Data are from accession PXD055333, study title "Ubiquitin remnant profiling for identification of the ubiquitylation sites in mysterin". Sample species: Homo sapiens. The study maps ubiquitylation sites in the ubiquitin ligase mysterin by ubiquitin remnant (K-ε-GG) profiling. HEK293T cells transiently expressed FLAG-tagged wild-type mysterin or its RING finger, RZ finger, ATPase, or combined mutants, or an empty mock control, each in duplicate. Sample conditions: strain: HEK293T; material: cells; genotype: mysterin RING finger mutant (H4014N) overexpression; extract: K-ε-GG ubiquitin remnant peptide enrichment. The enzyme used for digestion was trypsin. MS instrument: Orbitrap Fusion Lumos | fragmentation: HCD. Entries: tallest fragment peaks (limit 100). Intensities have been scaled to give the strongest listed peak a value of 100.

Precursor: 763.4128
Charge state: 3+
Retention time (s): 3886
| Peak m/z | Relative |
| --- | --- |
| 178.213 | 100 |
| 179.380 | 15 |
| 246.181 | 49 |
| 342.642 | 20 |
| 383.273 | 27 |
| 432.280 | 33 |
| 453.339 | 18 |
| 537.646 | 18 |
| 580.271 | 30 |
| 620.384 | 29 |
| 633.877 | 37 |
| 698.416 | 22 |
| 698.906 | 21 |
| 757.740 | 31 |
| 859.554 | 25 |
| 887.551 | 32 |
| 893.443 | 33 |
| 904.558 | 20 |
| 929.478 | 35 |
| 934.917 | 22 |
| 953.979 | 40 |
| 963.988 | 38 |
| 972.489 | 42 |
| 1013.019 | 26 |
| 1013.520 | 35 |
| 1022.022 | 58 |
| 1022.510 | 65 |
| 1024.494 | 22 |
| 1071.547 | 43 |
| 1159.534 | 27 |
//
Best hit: IIRPFFLK(+114.04)HESQMDSVVK (confident, 99%)
Monoisotopic mass: 2287.2147 Da
Mass error: +0.8 ppm
Intensity explained: 62%
Bond coverage: 9 of 17
Protein's organism: Homo sapiens
Precursor neutral mass: 2287.217 Da
Identified fragments: 246.181 = y(2); 432.280 = y(4); 893.443 = y(8); 1159.534 = y(10); 580.271 = y(10)²⁺; 383.273 = b(3); 887.551 = b(7); 633.877 = b(9)²⁺; 972.489 = b(15)²⁺; 1022.022 = b(16)²⁺; 1071.547 = b(17)²⁺; 1022.510 = y(16)-H2O²⁺; 963.988 = b(15)-NH3²⁺; 1013.019 = b(16)-H2O²⁺; 1013.520 = b(16)-NH3²⁺; 859.554 = a(7); 757.740 = parent-NH3³⁺